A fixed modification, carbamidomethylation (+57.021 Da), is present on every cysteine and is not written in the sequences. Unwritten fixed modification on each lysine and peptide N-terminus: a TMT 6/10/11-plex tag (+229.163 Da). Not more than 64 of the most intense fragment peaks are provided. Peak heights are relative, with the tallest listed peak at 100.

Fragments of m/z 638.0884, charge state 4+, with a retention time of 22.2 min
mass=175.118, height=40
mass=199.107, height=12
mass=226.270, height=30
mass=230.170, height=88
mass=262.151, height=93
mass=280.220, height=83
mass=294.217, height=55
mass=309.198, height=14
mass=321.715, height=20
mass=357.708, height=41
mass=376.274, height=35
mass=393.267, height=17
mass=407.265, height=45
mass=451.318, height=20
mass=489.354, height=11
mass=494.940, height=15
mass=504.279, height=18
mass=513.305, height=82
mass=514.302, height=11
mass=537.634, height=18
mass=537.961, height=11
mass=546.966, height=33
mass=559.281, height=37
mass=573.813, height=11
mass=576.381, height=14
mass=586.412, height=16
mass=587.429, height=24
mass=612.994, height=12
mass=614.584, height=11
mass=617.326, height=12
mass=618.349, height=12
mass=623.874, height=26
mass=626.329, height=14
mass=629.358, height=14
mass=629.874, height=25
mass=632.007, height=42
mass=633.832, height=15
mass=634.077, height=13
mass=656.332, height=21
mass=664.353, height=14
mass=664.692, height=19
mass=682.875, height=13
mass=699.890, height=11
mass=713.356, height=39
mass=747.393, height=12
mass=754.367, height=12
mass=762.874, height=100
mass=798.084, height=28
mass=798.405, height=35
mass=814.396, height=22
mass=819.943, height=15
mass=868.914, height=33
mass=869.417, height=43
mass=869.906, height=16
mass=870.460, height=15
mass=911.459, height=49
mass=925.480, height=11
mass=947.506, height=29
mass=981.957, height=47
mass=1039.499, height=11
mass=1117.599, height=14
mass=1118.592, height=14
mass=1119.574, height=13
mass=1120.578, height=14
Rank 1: KPEPDAREEQPTGPPAESR
Estimated probability: 99%
Modifications: only the fixed ones | Precursor mass error: -1.7 ppm | Matched intensity: 63% | Bonds covered: 11 of 18 | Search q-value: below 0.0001 | Protein: OTU domain-containing protein 7B (OTUD7B, Q6GQQ9) | Position in protein: 666-684 | Neutral mass: 2548.324 Da | Order not shown by the fragments: P2-E3, P4-D5, A6-E9, P15-E17
Peak assignments:
175.118  y1
199.107  int(PT)
230.170  whole tag
262.151  y2
294.217  b1(2+)
407.265  b3(2+)
504.279  b9(3+)
513.305  b5(2+)
546.966  b10(3+)
559.281  y5
587.429  b1
612.994  b12(3+)
618.349  b7-17(2+)
632.007  b13(3+)
633.832  precursor-17(4+)
656.332  y6
664.353  b14(3+)
664.692  b14(3+)+i
682.875  b8-17(2+)
713.356  y7
747.393  b9-17(2+)
754.367  y14-17(2+)
762.874  y14(2+)
814.396  y8
819.943  b10(2+)
868.914  y16(2+)
869.417  y16(2+)+i
911.459  y9
947.506  b13(2+)
981.957  y18(2+)
1039.499  y10

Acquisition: The specimen is from Homo sapiens. Conditions of this sample: strain: SaOS-2; material: osteosarcoma cells; tmt mix: MST4 overexpression and empty vector control, three replicates each. Enzyme used for proteolysis: trypsin. Data were collected with HCD fragmentation on Orbitrap Fusion.